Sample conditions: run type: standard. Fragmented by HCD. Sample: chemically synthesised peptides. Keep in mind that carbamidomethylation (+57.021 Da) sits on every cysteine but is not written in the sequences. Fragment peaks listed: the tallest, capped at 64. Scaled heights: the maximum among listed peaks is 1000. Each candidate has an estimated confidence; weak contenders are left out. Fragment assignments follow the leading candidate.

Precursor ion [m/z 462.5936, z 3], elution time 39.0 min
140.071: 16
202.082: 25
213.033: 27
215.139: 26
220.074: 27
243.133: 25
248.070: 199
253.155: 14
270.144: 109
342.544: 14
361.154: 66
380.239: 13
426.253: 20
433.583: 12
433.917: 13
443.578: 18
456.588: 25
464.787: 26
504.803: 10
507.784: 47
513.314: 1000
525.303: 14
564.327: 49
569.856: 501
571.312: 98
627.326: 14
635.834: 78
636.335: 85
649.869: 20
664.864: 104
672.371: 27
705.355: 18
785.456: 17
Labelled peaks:
464.787: y8 2+
513.314: y9 2+ +P
342.544: y9 3+
569.856: y10 2+ +L
380.239: y10 3+
649.869: y11 2+ +C
433.583: y11 3+
248.070: b2 +SC
361.154: b3 +L
504.803: y9-NH3 2+
220.074: a2
456.588: p-H2O 3+
433.917: y11 3+ isotope
Candidates, best first:
* SCLPGVSQLLRR	probable, 90%
Mods: only the fixed ones; Formula: C58H104N20O17S; Mass error: -1.4 ppm; Bond coverage: 4 of 11; Order taken from the database: G5-R12